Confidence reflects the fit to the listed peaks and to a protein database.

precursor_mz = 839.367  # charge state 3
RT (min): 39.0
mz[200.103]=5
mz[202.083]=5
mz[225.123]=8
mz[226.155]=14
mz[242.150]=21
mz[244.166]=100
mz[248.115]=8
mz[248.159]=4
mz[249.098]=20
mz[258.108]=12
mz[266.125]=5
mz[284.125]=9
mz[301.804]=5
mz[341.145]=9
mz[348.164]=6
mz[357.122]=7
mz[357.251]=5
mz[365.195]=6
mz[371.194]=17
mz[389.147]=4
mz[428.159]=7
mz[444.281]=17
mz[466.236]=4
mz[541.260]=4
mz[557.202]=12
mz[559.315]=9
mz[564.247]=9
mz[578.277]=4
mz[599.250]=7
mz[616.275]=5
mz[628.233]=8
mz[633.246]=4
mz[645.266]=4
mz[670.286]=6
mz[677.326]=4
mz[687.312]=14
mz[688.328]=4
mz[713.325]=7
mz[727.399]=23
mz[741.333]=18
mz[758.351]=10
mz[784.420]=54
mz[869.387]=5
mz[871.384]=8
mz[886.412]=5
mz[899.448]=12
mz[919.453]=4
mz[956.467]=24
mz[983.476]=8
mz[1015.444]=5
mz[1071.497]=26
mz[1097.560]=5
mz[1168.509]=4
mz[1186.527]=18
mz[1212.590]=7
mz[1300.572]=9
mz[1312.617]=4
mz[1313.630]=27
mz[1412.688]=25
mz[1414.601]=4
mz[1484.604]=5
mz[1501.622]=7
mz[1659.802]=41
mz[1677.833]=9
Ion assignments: 244.166 is y2 +PK, 357.251 is y3 +I, 444.281 is y4 +S, 559.315 is y5 +D, 727.399 is y7 +PA, 784.420 is y8 +G, 899.448 is y9 +D, 956.467 is y10 +G, 1071.497 is y11 +D, 1186.527 is y12 +D, 1300.572 is y13 +N, 1414.601 is y14 +N, 1501.622 is y15 +S, 242.150 is b2 +LQ, 371.194 is b3 +E, 616.275 is b5 +MN, 687.312 is b6 +A, 758.351 is b7 +A, 886.412 is b8 +Q, 1015.444 is b9 +E, 226.155 is y2-H2O, 1168.509 is y12-H2O, 1484.604 is y15-NH3, 225.123 is b2-NH3, 599.250 is b5-NH3, 670.286 is b6-NH3, 741.333 is b7-NH3, 869.387 is b8-NH3, 200.103 is int. AQ, 202.083 is int. SN, 258.108 is int. QE, 284.125 is int. PAD, 341.145 is int. DGPA, 389.147 is int. QEM
Best match: LQEMNAAQESNNDDGDGPADSIPK (99%)
Formula: C100H158N30O44S
Explained intensity: 65%
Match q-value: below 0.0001
Species: Sordaria macrospora
Stretches of unproven order: L1-Q2, M4-N5, P18-A19, P23-K24

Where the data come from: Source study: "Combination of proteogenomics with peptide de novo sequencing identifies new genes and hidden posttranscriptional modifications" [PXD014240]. Species of origin: Sordaria macrospora. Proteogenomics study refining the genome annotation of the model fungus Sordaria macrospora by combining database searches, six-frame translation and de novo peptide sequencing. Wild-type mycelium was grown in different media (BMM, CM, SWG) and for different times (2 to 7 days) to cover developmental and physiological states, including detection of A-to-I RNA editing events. Experimental condition: strain: R19027 (wild type); genotype: wild type; genome: PRJNA391581; material: mycelium; time: 7 days; medium: BMM liquid medium; method: trypsin digestion, pH 8. Proteins were proteolysed with trypsin.